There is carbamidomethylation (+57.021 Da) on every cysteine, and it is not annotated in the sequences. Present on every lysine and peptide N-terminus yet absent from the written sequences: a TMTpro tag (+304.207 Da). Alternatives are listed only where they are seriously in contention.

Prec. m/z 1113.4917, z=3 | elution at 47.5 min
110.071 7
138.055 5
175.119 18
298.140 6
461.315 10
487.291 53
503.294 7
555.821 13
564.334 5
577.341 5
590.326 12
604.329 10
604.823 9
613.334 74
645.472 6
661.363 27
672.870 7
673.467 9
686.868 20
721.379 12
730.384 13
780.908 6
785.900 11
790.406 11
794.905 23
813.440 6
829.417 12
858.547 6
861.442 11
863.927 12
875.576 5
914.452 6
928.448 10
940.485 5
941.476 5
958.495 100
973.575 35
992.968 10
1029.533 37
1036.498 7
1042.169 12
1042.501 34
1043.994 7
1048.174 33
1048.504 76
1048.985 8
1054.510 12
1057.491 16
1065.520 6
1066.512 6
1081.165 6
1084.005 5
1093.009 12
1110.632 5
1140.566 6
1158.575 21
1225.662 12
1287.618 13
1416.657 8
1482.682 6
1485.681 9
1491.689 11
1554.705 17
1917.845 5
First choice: RVIGQDHDFSES(ph)S(ph)EEEAPAEASSGALR
Match probability: 0.85
Other possibilities: RVIGQDHDFS(ph)ESS(ph)EEEAPAEASSGALR, probability 0.10
Positional isomers that this scan does not fully resolve.
Formula: C126[13C]7H211N37[15N]2O57P2
Species: Homo sapiens
Order not fixed by the main ion series: V2-I3, G4-Q5, S23-L26
Peak identities (top candidate): 110.071 immonium H; 175.119 y1; 298.140 int(EAP); 461.315 b1; 487.291 b6^2+; 503.294 y5; 555.821 b7^2+; 590.326 y6; 604.329 b8-H2O^2+; 604.823 b8-NH3^2+; 613.334 b8^2+; 645.472 a3; 661.363 y7; 673.467 b3; 686.868 b9^2+; 721.379 b10-H2O^2+; 730.384 b10^2+; 785.900 b11-H2O^2+; 790.406 y8; 794.905 b11^2+; 829.417 b12-H3PO4^2+; 858.547 b5; 861.442 y9; 940.485 y10-H2O; 941.476 y10-NH3; 958.495 y10; 973.575 b6; 1029.533 y11; 1110.632 b7; 1140.566 y12-H2O; 1158.575 y12; 1225.662 b8; 1287.618 y13; 1416.657 y14; 1485.681 y15-H3PO4

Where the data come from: This one is from Homo sapiens. Sample details: strain: HEC-50B; material: cells; time: 12 days culture; extract: phosphopeptides (Fe-NTA enrichment); mixed conditions: wild type and MAPK14 knockout, 2D monolayer and 3D spheroid; fraction: 4. Enzyme used for proteolysis: trypsin. The peptide ions were fragmented by HCD; the mass spectrometer was Orbitrap Exploris 480.